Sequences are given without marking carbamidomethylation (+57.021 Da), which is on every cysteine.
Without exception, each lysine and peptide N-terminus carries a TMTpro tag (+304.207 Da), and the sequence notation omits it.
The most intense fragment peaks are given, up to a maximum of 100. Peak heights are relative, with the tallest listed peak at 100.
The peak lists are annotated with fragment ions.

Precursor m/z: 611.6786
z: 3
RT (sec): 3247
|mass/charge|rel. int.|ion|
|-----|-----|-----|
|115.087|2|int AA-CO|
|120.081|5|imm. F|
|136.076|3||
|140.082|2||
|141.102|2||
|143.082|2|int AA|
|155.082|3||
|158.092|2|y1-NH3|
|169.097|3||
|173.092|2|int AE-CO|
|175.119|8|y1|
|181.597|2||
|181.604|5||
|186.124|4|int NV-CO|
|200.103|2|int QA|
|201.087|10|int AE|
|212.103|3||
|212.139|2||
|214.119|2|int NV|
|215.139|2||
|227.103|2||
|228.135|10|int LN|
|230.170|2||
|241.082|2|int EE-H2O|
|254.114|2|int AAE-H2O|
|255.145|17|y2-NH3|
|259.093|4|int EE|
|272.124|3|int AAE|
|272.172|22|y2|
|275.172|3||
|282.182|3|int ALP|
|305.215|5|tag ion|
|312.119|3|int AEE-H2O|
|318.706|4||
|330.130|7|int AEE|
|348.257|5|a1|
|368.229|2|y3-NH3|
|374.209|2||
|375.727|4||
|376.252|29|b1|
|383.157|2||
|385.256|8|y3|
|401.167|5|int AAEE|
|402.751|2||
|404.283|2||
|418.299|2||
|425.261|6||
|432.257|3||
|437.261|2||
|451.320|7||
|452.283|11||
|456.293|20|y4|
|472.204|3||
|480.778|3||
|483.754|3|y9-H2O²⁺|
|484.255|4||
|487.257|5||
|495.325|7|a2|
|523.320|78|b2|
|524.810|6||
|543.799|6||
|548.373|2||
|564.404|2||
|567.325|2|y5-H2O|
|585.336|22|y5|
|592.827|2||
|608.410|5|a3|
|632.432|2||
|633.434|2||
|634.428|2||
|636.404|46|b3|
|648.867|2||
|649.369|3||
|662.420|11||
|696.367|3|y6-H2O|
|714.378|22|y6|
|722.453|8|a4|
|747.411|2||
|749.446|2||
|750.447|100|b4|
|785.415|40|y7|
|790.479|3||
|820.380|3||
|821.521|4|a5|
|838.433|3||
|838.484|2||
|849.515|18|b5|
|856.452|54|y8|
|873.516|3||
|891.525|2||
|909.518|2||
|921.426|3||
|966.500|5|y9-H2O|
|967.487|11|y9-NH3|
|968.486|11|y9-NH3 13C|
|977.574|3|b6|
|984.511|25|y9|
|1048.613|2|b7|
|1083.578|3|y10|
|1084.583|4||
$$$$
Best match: AFLNVQAAEEALPR [99%]
Calculated mass: 1832.0117 Da
Intensity explained: 80%
Cleavages seen: 13 of 13
Protein: Glycerol-3-phosphate dehydrogenase, mitochondrial (Gpd2, Q64521)
Order taken from the database: none

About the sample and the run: In terms of species, the sample is from Mus musculus. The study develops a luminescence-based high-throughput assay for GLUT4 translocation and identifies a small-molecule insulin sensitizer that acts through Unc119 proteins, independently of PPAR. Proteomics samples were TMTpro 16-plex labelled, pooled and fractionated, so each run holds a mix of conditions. Recorded for this sample: multiplex: pooled TMTpro-16plex channels of mixed experimental conditions. Protease for the digest: trypsin. These are HCD spectra acquired on Orbitrap Eclipse.